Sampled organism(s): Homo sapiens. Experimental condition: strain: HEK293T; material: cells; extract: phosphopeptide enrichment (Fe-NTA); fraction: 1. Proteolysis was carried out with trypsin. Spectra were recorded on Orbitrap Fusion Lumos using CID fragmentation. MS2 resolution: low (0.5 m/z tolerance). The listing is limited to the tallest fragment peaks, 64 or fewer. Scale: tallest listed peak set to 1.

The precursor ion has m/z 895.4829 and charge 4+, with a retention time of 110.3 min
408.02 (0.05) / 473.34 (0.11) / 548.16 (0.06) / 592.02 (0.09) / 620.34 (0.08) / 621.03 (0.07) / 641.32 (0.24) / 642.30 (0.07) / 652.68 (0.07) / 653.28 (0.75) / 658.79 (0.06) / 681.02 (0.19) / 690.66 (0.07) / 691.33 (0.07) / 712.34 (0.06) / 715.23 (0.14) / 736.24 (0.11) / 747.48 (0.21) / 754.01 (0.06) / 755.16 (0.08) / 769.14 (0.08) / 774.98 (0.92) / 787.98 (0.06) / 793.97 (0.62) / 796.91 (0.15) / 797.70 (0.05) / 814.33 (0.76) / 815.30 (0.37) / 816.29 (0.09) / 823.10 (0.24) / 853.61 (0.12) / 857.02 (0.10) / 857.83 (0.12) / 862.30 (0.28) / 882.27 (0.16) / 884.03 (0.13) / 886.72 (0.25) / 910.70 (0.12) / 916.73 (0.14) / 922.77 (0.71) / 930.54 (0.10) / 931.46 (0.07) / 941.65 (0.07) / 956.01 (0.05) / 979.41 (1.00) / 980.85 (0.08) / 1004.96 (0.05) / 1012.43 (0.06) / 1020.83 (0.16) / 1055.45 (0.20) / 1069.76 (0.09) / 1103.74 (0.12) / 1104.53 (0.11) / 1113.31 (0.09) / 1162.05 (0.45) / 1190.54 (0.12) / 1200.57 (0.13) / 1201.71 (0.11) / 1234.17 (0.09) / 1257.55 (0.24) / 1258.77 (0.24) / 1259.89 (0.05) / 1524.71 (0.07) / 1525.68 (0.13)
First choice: [+229.1629]-QPLFVPTTSGPST[+79.9663]PPGLVLPHTEFQPAPK[+229.1629]
Probability: 40%
Other candidates: [+229.1629]-QPLFVPTTSGPS[+79.9663]TPPGLVLPHTEFQPAPK[+229.1629] (confidence 25%); [+229.1629]-QPLFVPTTS[+79.9663]GPSTPPGLVLPHTEFQPAPK[+229.1629] (confidence 15%); [+229.1629]-QPLFVPTT[+79.9663]SGPSTPPGLVLPHTEFQPAPK[+229.1629] (confidence 5%)
Too few site-determining ions to place the modification firmly.
Organism: Homo sapiens; Observed mass: 3577.902 Da
Identified fragments for the leading candidate:
473.34,y2
641.32,y4
747.48,y11(2+)
796.91,y12(2+)
853.61,y13(2+)
882.27,y14(2+)
930.54,y15(2+)
979.41,y16(2+)
653.28,y16(3+)
1069.76,y17(2+)
1113.31,y18(2+)
1162.05,y19(2+)
774.98,y19(3+)
1190.54,y20(2+)
793.97,y20(3+)
715.23,b4
814.33,b5
1012.43,b7
1200.57,b9
1257.55,b10
1524.71,b13-98
922.77,y24(3+) or y25-98(3+)
815.30,b5 13C
1201.71,b9 13C